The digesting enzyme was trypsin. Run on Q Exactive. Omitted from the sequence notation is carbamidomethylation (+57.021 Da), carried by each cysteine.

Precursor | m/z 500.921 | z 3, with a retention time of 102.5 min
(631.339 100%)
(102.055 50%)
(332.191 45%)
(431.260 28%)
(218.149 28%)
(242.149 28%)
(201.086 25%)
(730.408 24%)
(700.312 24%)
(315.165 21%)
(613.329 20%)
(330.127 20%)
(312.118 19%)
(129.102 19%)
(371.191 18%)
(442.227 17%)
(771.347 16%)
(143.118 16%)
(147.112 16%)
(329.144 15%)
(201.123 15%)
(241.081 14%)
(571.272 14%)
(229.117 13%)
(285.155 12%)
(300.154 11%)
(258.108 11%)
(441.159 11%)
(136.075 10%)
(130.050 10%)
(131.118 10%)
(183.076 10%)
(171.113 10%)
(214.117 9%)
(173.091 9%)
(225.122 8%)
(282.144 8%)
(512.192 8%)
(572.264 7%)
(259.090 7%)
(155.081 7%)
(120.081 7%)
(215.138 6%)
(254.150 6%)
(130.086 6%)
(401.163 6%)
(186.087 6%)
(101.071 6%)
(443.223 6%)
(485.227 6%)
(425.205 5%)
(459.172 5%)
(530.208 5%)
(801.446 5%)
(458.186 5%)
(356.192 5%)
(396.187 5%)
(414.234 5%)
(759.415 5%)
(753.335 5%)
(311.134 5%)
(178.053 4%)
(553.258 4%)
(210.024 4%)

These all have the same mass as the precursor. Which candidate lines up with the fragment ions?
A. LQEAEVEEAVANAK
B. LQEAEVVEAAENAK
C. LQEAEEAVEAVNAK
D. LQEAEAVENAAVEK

LQEAEEAVEAVNAK, option C.

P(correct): 0.99
Matched peaks: 147.112 y1, 218.149 y2, 332.191 y3, 431.260 y4, 631.339 y6, 730.408 y7, 801.446 y8, 242.149 b2, 371.191 b3, 442.227 b4, 571.272 b5, 700.312 b6, 771.347 b7, 129.102 y1-H2O, 130.086 y1-NH3, 201.123 y2-NH3, 315.165 y3-NH3, 414.234 y4-NH3, 613.329 y6-H2O, 225.122 b2-NH3, 425.205 b4-NH3, 553.258 b5-H2O, 753.335 b7-H2O, 143.118 internal-AV-CO, 171.113 internal-AV, 173.091 internal-EA-CO, 183.076 internal-EA-H2O, 186.087 internal-NA, 201.086 internal-EA, 214.117 internal-VN, 229.117 internal-VE, 241.081 internal-EE-H2O, 258.108 internal-QE, 259.090 internal-EE, 282.144 internal-EAV-H2O, 285.155 internal-AVN, 300.154 internal-EAV, 311.134 internal-QEA-H2O, 312.118 internal-EAE-H2O, 329.144 internal-QEA, 330.127 internal-EAE, 356.192 internal-AVNA, 401.163 internal-AEEA, 458.186 internal-QEAE, 459.172 internal-EAEE, 101.071 imm. Q, 102.055 imm. E